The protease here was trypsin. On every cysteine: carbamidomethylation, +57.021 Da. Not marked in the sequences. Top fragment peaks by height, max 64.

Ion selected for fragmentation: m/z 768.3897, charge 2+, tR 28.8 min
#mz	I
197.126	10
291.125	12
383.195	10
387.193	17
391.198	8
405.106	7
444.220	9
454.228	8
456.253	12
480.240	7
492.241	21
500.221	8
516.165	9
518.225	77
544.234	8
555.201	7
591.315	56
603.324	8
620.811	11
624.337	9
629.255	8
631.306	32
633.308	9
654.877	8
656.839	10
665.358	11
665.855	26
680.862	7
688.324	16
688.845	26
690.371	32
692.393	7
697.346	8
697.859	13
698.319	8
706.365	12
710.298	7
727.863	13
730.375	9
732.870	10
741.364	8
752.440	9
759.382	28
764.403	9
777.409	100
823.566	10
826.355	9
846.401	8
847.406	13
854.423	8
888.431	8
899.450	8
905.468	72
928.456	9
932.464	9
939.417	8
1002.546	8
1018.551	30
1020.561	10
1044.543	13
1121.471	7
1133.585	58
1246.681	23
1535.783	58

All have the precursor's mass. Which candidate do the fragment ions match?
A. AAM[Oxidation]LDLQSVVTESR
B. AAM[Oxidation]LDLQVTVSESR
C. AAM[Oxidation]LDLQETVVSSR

A, namely AAM[Oxidation]LDLQSVVTESR.

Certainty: 99%
Fragment annotation:
ion	m/z
y3	391.20
b5-CH4SO	454.23
y4	492.24
b5-H2O	500.22
b5	518.23
y5	591.32
b6	631.31
y12-CH4SO 2+	665.36
y12-NH3 2+	688.85
y6	690.37
y12 2+	697.35
y13 2+	732.87
b7-H2O	741.36
b7	759.38
y7	777.41
b8	846.40
y8-NH3	888.43
y8	905.47
b9-NH3	928.46
y9	1018.55
b10	1044.54
y10	1133.59
y11	1246.68